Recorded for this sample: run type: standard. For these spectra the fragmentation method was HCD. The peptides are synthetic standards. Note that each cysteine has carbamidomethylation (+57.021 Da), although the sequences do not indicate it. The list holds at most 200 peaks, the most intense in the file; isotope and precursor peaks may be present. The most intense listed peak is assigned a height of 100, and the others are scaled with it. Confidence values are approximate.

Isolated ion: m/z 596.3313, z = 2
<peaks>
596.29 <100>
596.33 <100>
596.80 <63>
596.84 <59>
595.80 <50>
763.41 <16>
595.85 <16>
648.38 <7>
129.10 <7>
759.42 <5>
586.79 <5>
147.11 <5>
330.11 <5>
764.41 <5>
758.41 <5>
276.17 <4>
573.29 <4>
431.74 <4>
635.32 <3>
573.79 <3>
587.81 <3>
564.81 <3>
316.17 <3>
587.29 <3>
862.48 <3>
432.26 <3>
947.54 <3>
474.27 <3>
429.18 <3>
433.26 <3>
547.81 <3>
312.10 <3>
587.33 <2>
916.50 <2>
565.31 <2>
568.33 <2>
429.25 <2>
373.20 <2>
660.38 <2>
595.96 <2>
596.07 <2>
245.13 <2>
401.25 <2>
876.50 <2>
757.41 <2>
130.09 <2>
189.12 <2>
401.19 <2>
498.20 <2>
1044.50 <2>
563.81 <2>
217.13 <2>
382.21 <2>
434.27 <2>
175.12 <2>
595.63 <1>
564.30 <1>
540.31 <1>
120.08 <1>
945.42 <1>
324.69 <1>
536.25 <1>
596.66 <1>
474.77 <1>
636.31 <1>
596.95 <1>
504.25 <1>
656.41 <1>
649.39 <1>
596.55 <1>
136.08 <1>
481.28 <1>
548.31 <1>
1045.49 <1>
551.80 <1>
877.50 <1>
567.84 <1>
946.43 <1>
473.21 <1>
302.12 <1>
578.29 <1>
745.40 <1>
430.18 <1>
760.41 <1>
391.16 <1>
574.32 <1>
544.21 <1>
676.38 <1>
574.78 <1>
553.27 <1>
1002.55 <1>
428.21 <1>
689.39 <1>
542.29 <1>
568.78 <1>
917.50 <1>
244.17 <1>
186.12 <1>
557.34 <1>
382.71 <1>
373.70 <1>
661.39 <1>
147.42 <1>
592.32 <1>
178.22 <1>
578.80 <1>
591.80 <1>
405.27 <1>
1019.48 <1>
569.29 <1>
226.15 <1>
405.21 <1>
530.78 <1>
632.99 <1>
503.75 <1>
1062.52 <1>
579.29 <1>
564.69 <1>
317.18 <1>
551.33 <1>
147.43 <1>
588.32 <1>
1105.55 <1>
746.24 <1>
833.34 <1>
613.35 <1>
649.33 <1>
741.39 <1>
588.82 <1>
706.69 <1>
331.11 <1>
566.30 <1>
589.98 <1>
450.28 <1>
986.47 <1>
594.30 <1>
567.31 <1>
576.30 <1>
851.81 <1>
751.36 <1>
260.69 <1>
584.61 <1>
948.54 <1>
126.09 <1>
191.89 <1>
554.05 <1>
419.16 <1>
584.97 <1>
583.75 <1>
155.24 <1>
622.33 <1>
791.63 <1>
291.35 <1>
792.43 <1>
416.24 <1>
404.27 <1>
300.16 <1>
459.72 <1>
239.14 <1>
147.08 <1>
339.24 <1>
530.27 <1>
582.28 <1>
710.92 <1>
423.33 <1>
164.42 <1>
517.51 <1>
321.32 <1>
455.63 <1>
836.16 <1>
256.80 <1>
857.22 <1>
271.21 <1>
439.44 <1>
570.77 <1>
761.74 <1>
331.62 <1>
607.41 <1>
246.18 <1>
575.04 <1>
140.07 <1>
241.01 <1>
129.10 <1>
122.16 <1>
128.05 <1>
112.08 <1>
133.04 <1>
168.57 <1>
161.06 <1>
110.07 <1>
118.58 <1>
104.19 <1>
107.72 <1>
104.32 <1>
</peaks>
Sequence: PFAIKVMETR (near certain)
Modifications: none | Molecular formula: C54H90N14O14S | Theoretical neutral mass: 1190.6482 Da | Neutral mass: 1190.648 Da
Marked peaks: y1 = 175.12, y2 = 276.17, y3 = 405.21, y4 = 536.25, y5 = 635.32, y6 = 763.41, y6 2+ = 382.21, y7 = 876.50, y8 = 947.54, y8 2+ = 474.27, y9 2+ = 547.81, b2 = 245.13, b3 = 316.17, b4 = 429.25, b5 = 557.34, b6 = 656.41, b8 = 916.50, y6-H2O = 745.40, y6-H2O 2+ = 373.20, b5-NH3 = 540.31, a2 = 217.13, a4 = 401.25, prec-H2O 2+ = 587.33, prec 2+ = 596.33, Imm-F = 120.08, y6-H2O 2+ M+1 = 373.70, y6 2+ M+1 = 382.71, y8 2+ M+1 = 474.77, y9 2+ M+1 = 548.31, y6 M+1 = 764.41, y7 M+1 = 877.50, b8 M+1 = 917.50, y8 M+1 = 948.54